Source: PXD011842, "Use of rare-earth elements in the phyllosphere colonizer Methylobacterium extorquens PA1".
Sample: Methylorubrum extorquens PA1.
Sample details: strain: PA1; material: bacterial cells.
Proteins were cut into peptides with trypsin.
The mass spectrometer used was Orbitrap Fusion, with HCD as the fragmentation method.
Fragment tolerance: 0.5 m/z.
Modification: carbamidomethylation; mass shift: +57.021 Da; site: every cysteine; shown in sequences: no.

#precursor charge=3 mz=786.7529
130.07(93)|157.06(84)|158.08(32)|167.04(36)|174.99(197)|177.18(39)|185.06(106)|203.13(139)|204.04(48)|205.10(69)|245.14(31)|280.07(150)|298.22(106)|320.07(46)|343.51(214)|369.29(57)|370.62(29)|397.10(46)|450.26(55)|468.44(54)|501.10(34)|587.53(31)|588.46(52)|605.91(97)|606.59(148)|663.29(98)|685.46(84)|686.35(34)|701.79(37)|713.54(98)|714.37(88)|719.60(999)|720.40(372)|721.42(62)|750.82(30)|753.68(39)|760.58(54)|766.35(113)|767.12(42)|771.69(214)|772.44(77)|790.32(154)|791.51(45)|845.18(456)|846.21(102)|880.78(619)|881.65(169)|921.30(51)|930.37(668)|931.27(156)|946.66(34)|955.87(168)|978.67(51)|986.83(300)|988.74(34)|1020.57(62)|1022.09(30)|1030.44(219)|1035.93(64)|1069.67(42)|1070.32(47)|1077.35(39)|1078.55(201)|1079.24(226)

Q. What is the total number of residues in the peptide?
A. 22 residues in total.

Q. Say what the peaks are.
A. 174.99 = y1, 605.91 = y11^2+, 663.29 = y12^2+, 771.69 = y14^2+, 845.18 = y15^2+, 930.37 = y17^2+, 986.83 = y18^2+, 1030.44 = y19^2+, 1078.55 = y20^2+, 719.60 = y20^3+, 203.13 = b2, 157.06 = y1-H2O, 185.06 = b2-H2O, 880.78 = y16^2+ or b17^2+

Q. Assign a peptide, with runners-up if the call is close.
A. {"TTPSIVAFTDDGERLVGQPAKR": "very high, 99%"}